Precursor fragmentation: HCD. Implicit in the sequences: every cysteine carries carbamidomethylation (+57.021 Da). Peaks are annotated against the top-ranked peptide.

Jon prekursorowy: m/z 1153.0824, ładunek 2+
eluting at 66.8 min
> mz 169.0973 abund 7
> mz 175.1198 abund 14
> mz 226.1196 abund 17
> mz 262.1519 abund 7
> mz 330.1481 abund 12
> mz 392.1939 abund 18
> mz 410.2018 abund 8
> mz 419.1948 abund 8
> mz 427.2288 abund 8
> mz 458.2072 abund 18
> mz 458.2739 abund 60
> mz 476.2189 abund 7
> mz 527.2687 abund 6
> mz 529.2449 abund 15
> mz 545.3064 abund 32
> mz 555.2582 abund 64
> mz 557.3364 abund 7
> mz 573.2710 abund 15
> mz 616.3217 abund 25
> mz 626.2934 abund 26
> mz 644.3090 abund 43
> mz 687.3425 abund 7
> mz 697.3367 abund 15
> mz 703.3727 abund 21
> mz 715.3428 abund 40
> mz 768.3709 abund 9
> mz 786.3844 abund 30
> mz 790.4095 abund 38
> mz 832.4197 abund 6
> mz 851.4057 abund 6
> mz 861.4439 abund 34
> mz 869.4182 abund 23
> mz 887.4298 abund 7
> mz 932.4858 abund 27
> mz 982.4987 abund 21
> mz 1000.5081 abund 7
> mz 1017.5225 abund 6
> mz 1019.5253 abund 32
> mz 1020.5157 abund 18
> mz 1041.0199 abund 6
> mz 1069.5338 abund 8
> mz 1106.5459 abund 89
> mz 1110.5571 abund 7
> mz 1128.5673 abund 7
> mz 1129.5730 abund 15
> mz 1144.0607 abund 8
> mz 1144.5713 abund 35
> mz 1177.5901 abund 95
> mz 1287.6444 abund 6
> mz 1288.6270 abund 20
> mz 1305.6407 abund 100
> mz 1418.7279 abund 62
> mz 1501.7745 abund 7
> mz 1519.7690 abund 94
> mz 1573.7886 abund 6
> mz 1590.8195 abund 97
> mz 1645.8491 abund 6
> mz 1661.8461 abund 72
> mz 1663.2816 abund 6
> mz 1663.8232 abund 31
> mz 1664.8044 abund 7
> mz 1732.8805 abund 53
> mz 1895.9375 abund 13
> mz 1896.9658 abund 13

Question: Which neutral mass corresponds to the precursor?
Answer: Computed: 2304.150 Da. Method: (m/z − 1.00728) × 2.

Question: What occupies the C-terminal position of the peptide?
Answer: Arginine, symbol R.

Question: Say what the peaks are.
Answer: y1 at 175.1198, y2 at 262.1519, y4 at 458.2739, y5 at 545.3064, y7 at 703.3727, y8 at 790.4095, y9 at 861.4439, y10 at 932.4858, y11 at 1019.5253, y12 at 1106.5459, y13 at 1177.5901, y14 at 1305.6407, y15 at 1418.7279, y16 at 1519.7690, y17 at 1590.8195, y18 at 1661.8461, y19 at 1732.8805, y20 at 1895.9375, b2 at 169.0973, b3 at 226.1196, b5 at 410.2018, b6 at 573.2710, b7 at 644.3090, b8 at 715.3428, b9 at 786.3844, b10 at 887.4298, b11 at 1000.5081, b12 at 1128.5673, y14-H2O at 1287.6444, y14-NH3 at 1288.6270, y16-H2O at 1501.7745, y17-NH3 at 1573.7886, b5-H2O at 392.1939, b6-H2O at 555.2582, b7-H2O at 626.2934, b8-H2O at 697.3367, b9-H2O at 768.3709, b10-H2O at 869.4182, b11-H2O at 982.4987, b12-H2O at 1110.5571, parent-H2O²⁺ at 1144.0607, parent-NH3²⁺ at 1144.5713, int PSYA at 419.1948

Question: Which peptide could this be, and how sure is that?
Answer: PAGPSYAAATLQASSAASSASPVSR
ID confidence: 99%

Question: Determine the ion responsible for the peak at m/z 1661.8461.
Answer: You are looking at y18 at m/z 1661.8461, which corresponds to the last 18 residues (AATLQASSAASSASPVSR), charge 1+.

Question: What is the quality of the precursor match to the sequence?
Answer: theoretical_mz=1153.0746; error=+6.8 ppm.